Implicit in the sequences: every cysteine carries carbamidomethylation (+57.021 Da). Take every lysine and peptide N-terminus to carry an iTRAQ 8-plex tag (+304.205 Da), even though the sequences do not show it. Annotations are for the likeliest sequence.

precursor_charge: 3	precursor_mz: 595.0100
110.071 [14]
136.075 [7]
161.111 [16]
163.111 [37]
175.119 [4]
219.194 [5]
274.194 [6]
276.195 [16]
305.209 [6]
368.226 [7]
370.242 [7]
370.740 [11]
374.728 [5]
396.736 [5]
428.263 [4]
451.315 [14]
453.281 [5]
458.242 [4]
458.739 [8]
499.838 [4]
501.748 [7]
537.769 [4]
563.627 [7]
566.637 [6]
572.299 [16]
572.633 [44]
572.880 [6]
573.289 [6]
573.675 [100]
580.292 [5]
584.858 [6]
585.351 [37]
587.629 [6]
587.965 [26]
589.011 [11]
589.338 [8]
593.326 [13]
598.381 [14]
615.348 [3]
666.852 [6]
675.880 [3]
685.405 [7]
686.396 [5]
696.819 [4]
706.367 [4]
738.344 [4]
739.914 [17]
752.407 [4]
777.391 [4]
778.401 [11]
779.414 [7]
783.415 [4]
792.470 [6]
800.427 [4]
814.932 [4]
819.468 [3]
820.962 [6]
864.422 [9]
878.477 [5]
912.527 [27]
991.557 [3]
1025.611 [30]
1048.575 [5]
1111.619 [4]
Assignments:
451.32: y(1) +K
598.38: y(2) +F
368.23: y(3)^2 +H
792.47: y(4) +G
396.74: y(4)^2
453.28: y(5)^2 +L
675.88: y(9)^2
878.48: b(6)
991.56: b(7) +L
1048.58: b(8) +G
593.33: b(9)^2 +H
666.85: b(10)^2 +F
573.68: parent-64^3
589.01: parent-18^3
589.34: parent-17^3
110.07: immonium H
Sequence: GAM[+15.9949]LGQLGHFK
ID confidence: 99%
Modifications: oxidation on M3; Formula: C66[13C]14H131N21[15N]2O20S; Monoisotopic mass: 1782.0072 Da; Precursor error: +0.6 ppm; Share of listed intensity explained: 31%; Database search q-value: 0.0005; Protein match: Formidase (PHATRDRAFT_54476, B7FYS6); Protein's organism: Phaeodactylum tricornutum; Measured neutral mass: 1782.008 Da

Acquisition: The material is from Phaeodactylum tricornutum. Digested with trypsin. Note that the instrument was LTQ Orbitrap Velos.